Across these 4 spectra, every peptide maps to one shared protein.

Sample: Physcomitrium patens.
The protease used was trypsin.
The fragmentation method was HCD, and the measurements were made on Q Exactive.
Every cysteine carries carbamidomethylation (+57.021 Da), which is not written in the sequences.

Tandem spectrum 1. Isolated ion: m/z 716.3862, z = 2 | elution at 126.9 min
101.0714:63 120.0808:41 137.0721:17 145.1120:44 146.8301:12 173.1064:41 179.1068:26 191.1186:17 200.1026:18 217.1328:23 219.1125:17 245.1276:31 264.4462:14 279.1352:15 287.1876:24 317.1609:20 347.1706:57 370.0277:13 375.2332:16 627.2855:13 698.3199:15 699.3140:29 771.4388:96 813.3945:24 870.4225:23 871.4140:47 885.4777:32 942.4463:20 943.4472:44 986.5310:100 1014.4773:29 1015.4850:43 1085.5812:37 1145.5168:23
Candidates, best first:
  FAQVTNPAIDSLR, 0.99
Peak assignments: {"101.0714": "imm. Q", "120.0808": "imm. F", "191.1186": "a2", "219.1125": "b2", "347.1706": "b3", "375.2332": "y3", "771.4388": "y7", "885.4777": "y8", "986.5310": "y9", "1085.5812": "y10"}

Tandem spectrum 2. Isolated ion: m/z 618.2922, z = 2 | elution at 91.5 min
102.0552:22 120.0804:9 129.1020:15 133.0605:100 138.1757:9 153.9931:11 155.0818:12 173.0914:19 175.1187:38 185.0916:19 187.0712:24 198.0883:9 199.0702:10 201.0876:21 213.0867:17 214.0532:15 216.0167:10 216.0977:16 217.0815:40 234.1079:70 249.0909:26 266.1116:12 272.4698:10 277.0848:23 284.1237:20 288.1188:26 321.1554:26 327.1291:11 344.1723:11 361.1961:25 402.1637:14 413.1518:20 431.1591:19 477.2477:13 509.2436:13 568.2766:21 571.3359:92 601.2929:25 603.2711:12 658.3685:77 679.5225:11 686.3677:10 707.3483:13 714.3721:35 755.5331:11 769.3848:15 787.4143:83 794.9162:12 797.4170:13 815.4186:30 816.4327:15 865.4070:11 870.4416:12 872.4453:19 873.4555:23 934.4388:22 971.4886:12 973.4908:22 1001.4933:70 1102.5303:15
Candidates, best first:
  EATM(+15.99)ESPIWR, 0.99
Peak assignments: {"102.0552": "a1", "173.0914": "a2", "175.1187": "y1", "201.0876": "b2", "284.1237": "b3-H2O", "344.1723": "y2-NH3", "361.1961": "y2", "431.1591": "b4-H2O", "509.2436": "y8-H2O^2", "571.3359": "y4", "658.3685": "y5", "787.4143": "y6", "934.4388": "y7"}

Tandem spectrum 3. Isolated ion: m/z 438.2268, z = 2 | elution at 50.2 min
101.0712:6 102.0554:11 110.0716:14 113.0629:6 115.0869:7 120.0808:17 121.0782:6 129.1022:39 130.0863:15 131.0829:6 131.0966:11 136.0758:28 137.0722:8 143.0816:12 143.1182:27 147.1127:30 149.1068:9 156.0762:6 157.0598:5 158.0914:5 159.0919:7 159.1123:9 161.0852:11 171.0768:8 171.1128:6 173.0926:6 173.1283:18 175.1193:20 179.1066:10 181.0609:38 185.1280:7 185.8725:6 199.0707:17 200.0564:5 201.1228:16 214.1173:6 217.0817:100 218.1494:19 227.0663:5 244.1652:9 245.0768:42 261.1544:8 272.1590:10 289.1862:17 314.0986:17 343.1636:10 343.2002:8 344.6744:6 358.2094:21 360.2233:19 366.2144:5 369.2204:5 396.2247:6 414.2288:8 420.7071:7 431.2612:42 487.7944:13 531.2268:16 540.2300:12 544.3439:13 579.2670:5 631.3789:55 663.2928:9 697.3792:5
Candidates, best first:
  DESLAAAAK, 0.99
Peak assignments: {"102.0554": "imm. E", "115.0869": "internal AA-CO", "129.1022": "y1-H2O", "130.0863": "y1-NH3", "143.0816": "internal AA", "147.1127": "y1", "185.1280": "internal LA", "201.1228": "y2-NH3", "214.1173": "internal AAA", "217.0817": "a2", "218.1494": "y2", "227.0663": "b2-H2O", "245.0768": "b2", "272.1590": "y3-NH3", "289.1862": "y3", "314.0986": "b3-H2O", "343.2002": "y4-NH3", "360.2233": "y4", "431.2612": "y5", "544.3439": "y6", "631.3789": "y7"}

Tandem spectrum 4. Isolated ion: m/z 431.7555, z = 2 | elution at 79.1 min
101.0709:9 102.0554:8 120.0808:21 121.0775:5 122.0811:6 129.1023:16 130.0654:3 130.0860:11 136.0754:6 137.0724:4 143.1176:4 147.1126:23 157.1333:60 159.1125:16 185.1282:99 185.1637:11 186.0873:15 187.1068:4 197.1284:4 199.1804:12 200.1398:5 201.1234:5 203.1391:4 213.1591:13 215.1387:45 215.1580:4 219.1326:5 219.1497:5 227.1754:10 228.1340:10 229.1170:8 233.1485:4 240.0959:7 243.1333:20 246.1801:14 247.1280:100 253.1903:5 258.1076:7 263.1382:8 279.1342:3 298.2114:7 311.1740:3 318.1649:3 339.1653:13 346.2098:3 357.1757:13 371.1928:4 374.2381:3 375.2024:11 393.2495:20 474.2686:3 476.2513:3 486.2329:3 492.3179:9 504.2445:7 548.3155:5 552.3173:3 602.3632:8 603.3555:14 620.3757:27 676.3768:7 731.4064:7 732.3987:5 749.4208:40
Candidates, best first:
  IEQVFVK, 0.99
Peak assignments: {"101.0709": "imm. Q", "102.0554": "imm. E", "120.0808": "imm. F", "129.1023": "y1-H2O", "130.0860": "y1-NH3", "147.1126": "y1", "215.1387": "a2", "243.1333": "b2", "246.1801": "y2", "339.1653": "internal EQV-H2O", "346.2098": "internal VFV", "357.1757": "internal EQV", "371.1928": "b3", "375.2024": "internal QVF", "393.2495": "y3", "474.2686": "internal QVFV", "492.3179": "y4", "504.2445": "internal EQVF", "603.3555": "y5-NH3", "620.3757": "y5", "731.4064": "y6-H2O", "732.3987": "y6-NH3", "749.4208": "y6"}

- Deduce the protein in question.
  glutamate synthase (ferredoxin) (LOC112286024, A0A7I4EPB0).